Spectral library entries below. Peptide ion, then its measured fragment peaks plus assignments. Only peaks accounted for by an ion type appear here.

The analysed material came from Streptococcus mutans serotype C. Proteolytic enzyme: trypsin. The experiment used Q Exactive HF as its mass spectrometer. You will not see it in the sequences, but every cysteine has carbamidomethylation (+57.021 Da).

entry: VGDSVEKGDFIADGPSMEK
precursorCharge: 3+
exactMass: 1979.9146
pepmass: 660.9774
MZ: [147.112, 157.097, 258.144, 272.123, 341.145, 359.157, 407.195, 591.280, 648.300, 763.327, 816.352, 834.363, 887.406, 941.431, 947.449, 1006.479, 1034.477, 1266.563]
h: [34, 15, 14, 10, 12, 11, 14, 26, 100, 59, 10, 98, 29, 12, 16, 12, 66, 24]
label: ["y1", "b2", "y2-H2O", "b3", "b4-H2O", "b4", "y3", "y5", "y6", "y7", "y8-H2O", "y8", "b9", "y18(2+)", "y9", "a10", "b10", "y12"]
Estimated probability: 0.99